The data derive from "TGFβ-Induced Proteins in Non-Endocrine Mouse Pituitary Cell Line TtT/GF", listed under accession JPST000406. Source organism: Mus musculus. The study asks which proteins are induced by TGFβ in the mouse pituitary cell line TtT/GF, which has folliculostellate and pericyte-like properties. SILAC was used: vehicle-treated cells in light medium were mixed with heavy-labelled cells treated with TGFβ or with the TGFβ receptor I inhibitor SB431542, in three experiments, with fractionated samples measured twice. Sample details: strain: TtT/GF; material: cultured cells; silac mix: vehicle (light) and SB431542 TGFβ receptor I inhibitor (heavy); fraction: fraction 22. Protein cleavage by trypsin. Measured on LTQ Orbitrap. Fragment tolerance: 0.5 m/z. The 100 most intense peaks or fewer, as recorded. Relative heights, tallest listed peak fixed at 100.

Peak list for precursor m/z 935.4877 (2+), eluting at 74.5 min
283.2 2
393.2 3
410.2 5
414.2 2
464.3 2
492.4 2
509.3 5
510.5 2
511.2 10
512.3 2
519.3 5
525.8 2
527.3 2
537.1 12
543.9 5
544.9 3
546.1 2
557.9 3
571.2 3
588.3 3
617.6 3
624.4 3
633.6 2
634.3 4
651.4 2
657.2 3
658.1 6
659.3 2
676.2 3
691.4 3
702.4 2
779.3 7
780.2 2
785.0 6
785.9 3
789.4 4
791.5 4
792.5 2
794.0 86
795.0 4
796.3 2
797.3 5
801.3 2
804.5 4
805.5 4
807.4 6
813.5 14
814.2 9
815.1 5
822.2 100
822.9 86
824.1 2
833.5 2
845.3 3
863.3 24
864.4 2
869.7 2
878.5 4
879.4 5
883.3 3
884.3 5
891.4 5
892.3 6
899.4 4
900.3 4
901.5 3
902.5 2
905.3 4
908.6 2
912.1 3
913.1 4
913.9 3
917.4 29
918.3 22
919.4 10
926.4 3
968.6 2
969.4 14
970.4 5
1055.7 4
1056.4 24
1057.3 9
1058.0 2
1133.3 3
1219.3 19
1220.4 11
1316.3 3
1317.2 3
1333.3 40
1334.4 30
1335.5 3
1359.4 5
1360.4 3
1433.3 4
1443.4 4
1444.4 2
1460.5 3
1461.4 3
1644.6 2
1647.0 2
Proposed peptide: LLGPGVNYSGC(cam)QITWAK(+6) [firm]
Elemental formula: C78[13C]6H130N22O24S
Monoisotopic mass: 1868.9550 Da
Mass error: +3.1 ppm
Intensity explained: 52%
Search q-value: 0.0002
Source protein: Signal transducer and activator of transcription 3 (Stat3, P42227)
Location: 532-548
Precursor neutral mass: 1868.961 Da
Order taken from the database: P4-V6, G10-Q12, W15-K17
What each peak is: 509.3 (a6) | 511.2 (y4) | 512.3 (y4 13C) | 519.3 (b6-H2O) | 537.1 (b6) | 624.4 (y5) | 634.3 (b7-NH3) | 651.4 (b7) | 794.0 (y14^2) | 796.3 (b8-H2O) | 797.3 (b8-NH3) | 813.5 (y15-H2O^2) | 814.2 (b8) | 815.1 (b8 13C) | 822.2 (y15^2) | 883.3 (b9-H2O) | 884.3 (b9-NH3) | 969.4 (y8) | 970.4 (y8 13C) | 1056.4 (y9) | 1057.3 (y9 13C) | 1219.3 (y10) | 1220.4 (y10 13C) | 1333.3 (y11) | 1334.4 (y11 13C) | 1460.5 (b14)